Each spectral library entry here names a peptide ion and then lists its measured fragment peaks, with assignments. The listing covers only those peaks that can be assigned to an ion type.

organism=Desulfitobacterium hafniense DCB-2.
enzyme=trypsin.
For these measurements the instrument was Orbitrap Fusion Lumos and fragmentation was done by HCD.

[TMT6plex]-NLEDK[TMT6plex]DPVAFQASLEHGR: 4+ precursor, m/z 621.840
101.072 = 3% <imm(Q)>
110.072 = 5% <imm(H)>
120.082 = 26% <imm(F)>
169.135 = 4% <int PV-CO>
175.120 = 5% <y1>
185.105 = 2% <y3++>
191.119 = 5% <int AF-CO>
195.089 = 2% <int HG>
197.130 = 2% <int PV>
219.114 = 2% <int AF>
230.172 = 8% <whole tag>
232.142 = 6% <y2>
249.100 = 2% <int EH-H2O>
267.111 = 2% <int EH>
268.168 = 2% <int PVA>
276.136 = 4% <int FQ>
344.216 = 8% <b1>
349.685 = 2% <y6++>
352.175 = 5% <y3-NH3>
369.202 = 18% <y3>
429.306 = 2% <a2>
440.229 = 2% <y8-H2O++>
440.722 = 2% <y8-NH3++>
457.301 = 10% <b2>
473.296 = 4% <int DK[TMT6plex]>
480.235 = 2% <y4-H2O>
498.246 = 12% <y4>
520.815 = 2% <b5-H2O++>
529.821 = 7% <b5++>
578.329 = 9% <b6-H2O++>
586.345 = 3% <b3>
587.334 = 100% <b6++>
611.331 = 8% <y5>
635.861 = 16% <b7++>
685.396 = 31% <b8++>
698.363 = 20% <y6>
701.372 = 7% <b4>
720.915 = 34% <b9++>
751.390 = 2% <y7-H2O>
752.377 = 2% <y7-NH3>
769.401 = 24% <y7>
794.450 = 7% <b10++>
858.479 = 3% <b11++>
880.435 = 7% <y8-NH3>
897.460 = 8% <y8>
1044.529 = 4% <y9>
1115.567 = 4% <y10>
Conf.: firm, 99%

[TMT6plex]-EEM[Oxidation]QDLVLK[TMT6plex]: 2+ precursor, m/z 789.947
230.171 = 95% <whole tag>
331.219 = 27% <a1>
357.178 = 4% <int QDL>
359.214 = 36% <b1>
376.277 = 56% <y1>
460.263 = 26% <a2>
488.258 = 38% <b2>
489.362 = 46% <y2>
571.295 = 14% <b3-CH4SO>
588.431 = 20% <y3>
699.354 = 10% <b4-CH4SO>
701.515 = 29% <y4>
757.948 = 63% <prec-CH4SO++>
814.381 = 100% <b5-CH4SO>
816.542 = 10% <y5>
878.380 = 13% <b5>
927.466 = 47% <b6-CH4SO>
927.577 = 4% <y6-NH3>
944.601 = 8% <y6>
991.464 = 6% <b6>
1026.534 = 36% <b7-CH4SO>
1027.638 = 9% <y7-CH4SO>
1139.619 = 11% <b8-CH4SO>
1156.679 = 5% <y8-CH4SO>
Conf.: firm, 99%

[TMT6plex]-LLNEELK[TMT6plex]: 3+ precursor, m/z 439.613
102.055 = 27% <imm(E)>
216.098 = 2% <int NE-CO>
226.084 = 3% <int NE-H2O>
230.171 = 56% <whole tag>
244.094 = 2% <int NE>
315.261 = 21% <a1>
343.256 = 56% <b1>
359.251 = 2% <y1-NH3>
376.277 = 100% <y1>
428.346 = 5% <a2>
456.340 = 37% <b2>
489.362 = 50% <y2>
542.388 = 8% <a3>
570.383 = 41% <b3>
600.394 = 6% <y3-H2O>
618.405 = 6% <y3>
671.431 = 13% <a4>
681.416 = 2% <b4-H2O>
682.401 = 6% <b4-NH3>
699.426 = 25% <b4>
800.473 = 6% <a5>
828.470 = 8% <b5>
Conf.: firm, 99%

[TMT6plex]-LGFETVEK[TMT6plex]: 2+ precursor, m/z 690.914
120.081 = 2% <imm(F)>
177.103 = 3% <int GF-CO>
205.098 = 3% <int GF>
230.171 = 100% <whole tag>
315.261 = 23% <a1>
334.141 = 2% <int GFE>
343.256 = 24% <b1>
372.283 = 2% <a2>
376.278 = 29% <y1>
400.278 = 19% <b2>
435.189 = 2% <int GFET>
487.310 = 2% <y2-H2O>
505.321 = 24% <y2>
519.352 = 16% <a3>
547.347 = 16% <b3>
604.390 = 14% <y3>
648.395 = 12% <a4>
676.390 = 31% <b4>
681.909 = 6% <prec-H2O++>
687.428 = 2% <y4-H2O>
705.438 = 23% <y4>
749.443 = 8% <a5>
759.428 = 5% <b5-H2O>
777.438 = 28% <b5>
816.470 = 3% <y5-H2O>
834.481 = 13% <y5>
848.512 = 8% <a6>
858.496 = 4% <b6-H2O>
876.507 = 16% <b6>
977.556 = 4% <a7>
981.551 = 9% <y6>
1005.550 = 19% <b7>
1020.561 = 3% <y7-H2O>
1038.572 = 37% <y7>
Conf.: firm, 99%

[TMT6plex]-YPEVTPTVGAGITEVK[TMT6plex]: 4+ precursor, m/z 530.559
102.055 = 7% <imm(E)>
143.118 = 5% <int GI-CO>
171.113 = 14% <int GI>
173.129 = 5% <int VT-CO>
181.098 = 20% <int TP-H2O>
183.113 = 14% <int VT-H2O>
199.108 = 15% <int TP>
201.124 = 6% <int VT>
203.103 = 16% <int TE-CO>
213.088 = 3% <int TE-H2O>
227.103 = 4% <int PE>
230.171 = 40% <whole tag>
231.098 = 14% <int TE>
254.151 = 4% <int GIT-H2O>
272.161 = 4% <int GIT>
280.167 = 8% <int VTP-H2O>
298.177 = 4% <int VTP>
355.199 = 7% <int PTVG>
365.240 = 10% <a1>
376.277 = 100% <y1>
393.235 = 54% <b1>
426.236 = 3% <int PTVGA>
475.346 = 76% <y2>
483.258 = 9% <int PTVGAG>
586.379 = 9% <y3-H2O>
591.336 = 14% <a3>
604.389 = 32% <y3>
619.331 = 97% <b3>
690.405 = 16% <a4>
705.437 = 34% <y4>
718.400 = 60% <b4>
791.453 = 5% <a5>
801.437 = 13% <b5-H2O>
819.447 = 48% <b5>
875.542 = 11% <y6>
946.578 = 3% <y7>
999.536 = 7% <b7-H2O>
1003.601 = 11% <y8>
1017.547 = 5% <b7>
1301.696 = 4% <b11>
Conf.: firm, 99%